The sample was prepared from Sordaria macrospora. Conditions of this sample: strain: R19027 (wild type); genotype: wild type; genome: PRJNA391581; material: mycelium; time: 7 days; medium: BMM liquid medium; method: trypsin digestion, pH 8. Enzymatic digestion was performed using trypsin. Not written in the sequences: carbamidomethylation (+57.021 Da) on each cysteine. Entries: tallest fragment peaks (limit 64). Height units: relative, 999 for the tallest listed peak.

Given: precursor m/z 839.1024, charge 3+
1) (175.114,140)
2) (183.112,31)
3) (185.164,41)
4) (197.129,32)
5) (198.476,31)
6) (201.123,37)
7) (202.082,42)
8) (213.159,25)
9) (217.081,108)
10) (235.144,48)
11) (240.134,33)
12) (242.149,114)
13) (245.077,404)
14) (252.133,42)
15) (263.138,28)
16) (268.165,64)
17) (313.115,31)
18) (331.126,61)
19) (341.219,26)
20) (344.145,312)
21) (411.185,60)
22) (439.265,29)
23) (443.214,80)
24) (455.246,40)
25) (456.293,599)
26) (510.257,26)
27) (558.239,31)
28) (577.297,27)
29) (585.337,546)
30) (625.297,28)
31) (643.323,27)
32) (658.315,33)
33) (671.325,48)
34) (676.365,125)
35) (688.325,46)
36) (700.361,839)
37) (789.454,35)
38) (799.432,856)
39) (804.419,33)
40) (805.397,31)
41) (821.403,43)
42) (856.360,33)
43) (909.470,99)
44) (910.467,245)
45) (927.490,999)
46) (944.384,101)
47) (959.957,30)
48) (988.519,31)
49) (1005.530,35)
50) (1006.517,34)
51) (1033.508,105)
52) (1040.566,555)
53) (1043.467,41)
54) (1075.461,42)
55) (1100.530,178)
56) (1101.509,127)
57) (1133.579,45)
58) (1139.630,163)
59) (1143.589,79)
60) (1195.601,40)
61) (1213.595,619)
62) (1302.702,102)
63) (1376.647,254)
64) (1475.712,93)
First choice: DEVVDLEKN(+0.98)GIYVIQVDEPALR (low, 45%)
Measured neutral mass: 2514.285 Da
Fragment ions: internal VI-28 = 185.164; internal VI = 213.159; a2 = 217.081; internal YV-28 = 235.144; internal IQ = 242.149; b2 = 245.077; internal YV = 263.138; internal VIQ = 341.219; b3 = 344.145; y4-17 = 439.265; b4 = 443.214; y8-18^2 = 455.246; y4 = 456.293; b5 = 558.239; y5 = 585.337; b6 = 671.325; y6 = 700.361; y7 = 799.432; y8-18 = 909.470; y8 = 927.490; y9 = 1040.566; y10 = 1139.630; b11 = 1213.595; y11 = 1302.702; b12 = 1376.647; b13 = 1475.712